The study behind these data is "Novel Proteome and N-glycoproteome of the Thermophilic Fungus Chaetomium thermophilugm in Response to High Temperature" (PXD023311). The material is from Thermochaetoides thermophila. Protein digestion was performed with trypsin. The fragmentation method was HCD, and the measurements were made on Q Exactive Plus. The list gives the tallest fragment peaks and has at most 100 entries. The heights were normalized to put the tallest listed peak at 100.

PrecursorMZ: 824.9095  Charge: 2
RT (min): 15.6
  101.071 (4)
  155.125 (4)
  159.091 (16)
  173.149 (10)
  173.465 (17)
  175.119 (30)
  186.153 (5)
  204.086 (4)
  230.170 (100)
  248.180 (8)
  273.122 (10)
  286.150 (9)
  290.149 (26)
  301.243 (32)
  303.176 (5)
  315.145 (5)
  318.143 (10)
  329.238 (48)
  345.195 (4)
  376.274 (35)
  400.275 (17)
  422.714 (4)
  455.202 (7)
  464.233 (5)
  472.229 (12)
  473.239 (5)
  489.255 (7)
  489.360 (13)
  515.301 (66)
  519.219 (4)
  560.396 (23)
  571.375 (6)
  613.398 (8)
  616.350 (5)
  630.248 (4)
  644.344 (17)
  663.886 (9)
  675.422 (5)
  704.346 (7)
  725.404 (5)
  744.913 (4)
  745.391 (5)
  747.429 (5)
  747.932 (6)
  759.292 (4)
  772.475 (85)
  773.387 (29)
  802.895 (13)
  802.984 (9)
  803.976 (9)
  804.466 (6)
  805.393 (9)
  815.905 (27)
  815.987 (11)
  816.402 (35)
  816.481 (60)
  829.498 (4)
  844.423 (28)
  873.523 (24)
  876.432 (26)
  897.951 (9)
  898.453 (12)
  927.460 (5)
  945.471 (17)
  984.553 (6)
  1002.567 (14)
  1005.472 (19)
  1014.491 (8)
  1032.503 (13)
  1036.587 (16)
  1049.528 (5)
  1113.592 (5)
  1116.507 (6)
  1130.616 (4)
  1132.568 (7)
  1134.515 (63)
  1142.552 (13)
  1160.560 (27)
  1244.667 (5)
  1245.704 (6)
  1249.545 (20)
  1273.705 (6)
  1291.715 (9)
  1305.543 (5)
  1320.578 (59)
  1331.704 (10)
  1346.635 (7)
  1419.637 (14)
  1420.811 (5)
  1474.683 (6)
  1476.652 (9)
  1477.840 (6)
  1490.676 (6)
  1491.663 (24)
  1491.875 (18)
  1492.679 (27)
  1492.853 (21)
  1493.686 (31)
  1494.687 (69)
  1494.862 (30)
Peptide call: [+229.1629]-VADEEATSQWQR (firm)
Chemical formula: C67[13C]4H110N19[15N]O25
Calculated mass: 1647.8056 Da
Share of listed intensity explained: 49%
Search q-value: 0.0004
Source protein: Nitrate reductase [NADPH] (CTHT_0018340, G0S2S8)
Protein positions: 427-438
Species: Chaetomium thermophilum
What each peak is:
101.071 immonium Q
159.091 immonium W
175.119 y1
230.170 cleaved tag
286.150 y2-17
301.243 a1
303.176 y2
315.145 int(QW)
329.238 b1
400.275 b2
472.229 y3-17
489.255 y3
515.301 b3
616.350 a4
644.344 b4
704.346 y5
745.391 a5
773.387 b5
805.393 y6
815.905 parent-18^2+
816.402 parent-17^2+
844.423 b6
876.432 y7
927.460 b7-18
945.471 b7
1005.472 y8
1014.491 b8-18
1032.503 b8
1116.507 y9-18
1132.568 a9
1134.515 y9
1142.552 b9-18
1160.560 b9
1249.545 y10
1320.578 y11
1346.635 b10
Apparently also in the isolation window: [+229.1629]-LNRPLTYGEK[+229.1629]/2 at m/z 824.99, with y1 376.274, b3 613.398, y4 725.404, y7 1036.587, b9 1273.705